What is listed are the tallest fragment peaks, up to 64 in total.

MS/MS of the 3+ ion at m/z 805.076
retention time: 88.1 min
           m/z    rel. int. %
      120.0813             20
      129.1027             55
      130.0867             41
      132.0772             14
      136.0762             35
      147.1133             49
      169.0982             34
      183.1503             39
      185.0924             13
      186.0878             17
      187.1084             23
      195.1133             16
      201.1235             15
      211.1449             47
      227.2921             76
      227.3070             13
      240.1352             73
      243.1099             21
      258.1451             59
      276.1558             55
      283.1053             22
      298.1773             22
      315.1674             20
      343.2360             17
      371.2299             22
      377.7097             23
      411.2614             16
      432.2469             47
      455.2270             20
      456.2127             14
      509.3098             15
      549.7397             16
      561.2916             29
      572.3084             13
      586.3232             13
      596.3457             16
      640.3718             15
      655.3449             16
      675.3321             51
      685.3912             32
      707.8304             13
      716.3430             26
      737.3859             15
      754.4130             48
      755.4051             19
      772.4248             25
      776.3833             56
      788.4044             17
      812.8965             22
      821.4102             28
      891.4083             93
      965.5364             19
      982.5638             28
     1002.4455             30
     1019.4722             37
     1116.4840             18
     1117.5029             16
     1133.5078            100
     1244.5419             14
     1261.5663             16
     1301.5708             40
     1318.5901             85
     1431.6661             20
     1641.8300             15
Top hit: VSALSNLSPLLGQNQDTNEGVEK - 0.99
Formula: C101H169N29O39 | Intensity explained: 81% | Cleavages seen: 18 of 22 | Residues the ladder does not order: V1-S2, S5-N6, P9-L10, G20-V21
Annotation: y10 = 1133.5078 | y8 = 891.4083 | y12 = 1318.5901 | b3-H2O = 240.1352 | b3 = 258.1451 | y7 = 776.3833 | y2 = 276.1558 | y1-H2O = 129.1027 | y6 = 675.3321 | y1 = 147.1133 | b8-H2O = 754.4130 | internal PL = 211.1449 | y4 = 432.2469 | y1-NH3 = 130.0867 | y12-NH3 = 1301.5708 | internal PL-CO = 183.1503 | y9 = 1019.4722 | b2-H2O = 169.0982 | b7 = 685.3912 | y9-NH3 = 1002.4455 | y5 = 561.2916 | y15^2 = 821.4102 | b10 = 982.5638 | y13^2 = 716.3430 | b8 = 772.4248 | b2 = 187.1084 | internal LSP = 298.1773 | y15-NH3^2 = 812.8965 | b4 = 371.2299 | internal QN = 243.1099 | internal LSN = 315.1674 | y13 = 1431.6661 | b10-NH3 = 965.5364 | b8-NH3 = 755.4051 | y10-NH3 = 1116.4840 | a4 = 343.2360 | internal GQ = 186.0878 | internal LSPL = 411.2614 | y11 = 1261.5663 | internal PLLGQ = 509.3098 | internal LS = 201.1235 | y15 = 1641.8300 | y11-NH3 = 1244.5419 | internal SP = 185.0924 | y13-NH3^2 = 707.8304 | b6 = 572.3084

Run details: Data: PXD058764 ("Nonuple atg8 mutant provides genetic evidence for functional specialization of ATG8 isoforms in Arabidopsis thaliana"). Sample from Arabidopsis thaliana. Seedlings in ½ MS or nitrogen-free ½ MS overnight, 50 µM biotin 1 h; streptavidin pull-down, on-bead trypsin digestion; nanoLC C18 120 min gradient, Orbitrap Exploris 480 DDA with FAIMS (CV −45/−60/−75 V). Experimental condition: strain: Col-0; material: seedlings, 7-day-old; extract: streptavidin pull-down of biotinylated proteins, on-bead trypsin digest. The proteins underwent trypsin digestion. These are HCD spectra acquired on Orbitrap Exploris 480.